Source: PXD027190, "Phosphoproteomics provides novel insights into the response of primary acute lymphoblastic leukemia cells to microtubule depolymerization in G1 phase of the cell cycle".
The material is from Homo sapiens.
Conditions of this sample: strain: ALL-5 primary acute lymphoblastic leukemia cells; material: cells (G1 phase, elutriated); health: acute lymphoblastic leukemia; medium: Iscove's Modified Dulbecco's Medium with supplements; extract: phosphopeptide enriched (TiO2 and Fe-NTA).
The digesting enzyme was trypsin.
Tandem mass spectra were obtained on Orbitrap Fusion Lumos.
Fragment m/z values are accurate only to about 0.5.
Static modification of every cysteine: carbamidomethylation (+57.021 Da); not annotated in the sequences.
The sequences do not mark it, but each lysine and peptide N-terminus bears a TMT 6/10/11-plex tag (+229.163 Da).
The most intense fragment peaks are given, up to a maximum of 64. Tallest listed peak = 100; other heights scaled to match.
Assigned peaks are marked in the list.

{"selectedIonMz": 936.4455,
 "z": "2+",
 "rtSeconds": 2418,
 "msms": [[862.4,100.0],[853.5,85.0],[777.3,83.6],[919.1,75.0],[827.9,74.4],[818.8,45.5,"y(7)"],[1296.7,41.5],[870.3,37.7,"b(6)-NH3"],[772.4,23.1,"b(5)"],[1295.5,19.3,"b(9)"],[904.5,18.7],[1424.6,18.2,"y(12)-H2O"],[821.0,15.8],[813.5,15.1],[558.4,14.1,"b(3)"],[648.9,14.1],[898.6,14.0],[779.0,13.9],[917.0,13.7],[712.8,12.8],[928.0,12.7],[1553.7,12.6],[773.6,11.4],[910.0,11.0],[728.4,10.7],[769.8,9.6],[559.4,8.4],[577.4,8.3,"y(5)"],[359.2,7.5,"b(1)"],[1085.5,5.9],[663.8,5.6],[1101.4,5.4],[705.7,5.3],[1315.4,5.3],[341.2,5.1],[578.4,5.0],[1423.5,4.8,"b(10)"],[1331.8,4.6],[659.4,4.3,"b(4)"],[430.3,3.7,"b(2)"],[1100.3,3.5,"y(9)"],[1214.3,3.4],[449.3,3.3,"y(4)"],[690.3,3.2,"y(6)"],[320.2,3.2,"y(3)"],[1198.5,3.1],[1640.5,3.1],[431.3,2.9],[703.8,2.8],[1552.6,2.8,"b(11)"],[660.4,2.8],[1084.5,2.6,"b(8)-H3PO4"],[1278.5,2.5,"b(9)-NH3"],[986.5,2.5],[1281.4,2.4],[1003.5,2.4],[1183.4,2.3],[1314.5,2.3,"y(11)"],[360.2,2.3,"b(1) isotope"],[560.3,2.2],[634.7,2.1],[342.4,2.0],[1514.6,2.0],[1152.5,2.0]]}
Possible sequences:
1) EAQTLDS[Phospho]QIQETSI (0.99)
Molecular formula: C72[13C]4H128N18[15N]O33P; Calculated mass: 1870.8764 Da; Matched intensity: 22%; Cleavages seen: 10 of 13; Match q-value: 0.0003; Taxon: Homo sapiens; Measured neutral mass: 1870.876 Da; Order not shown by the fragments: D6-S7, T12-I14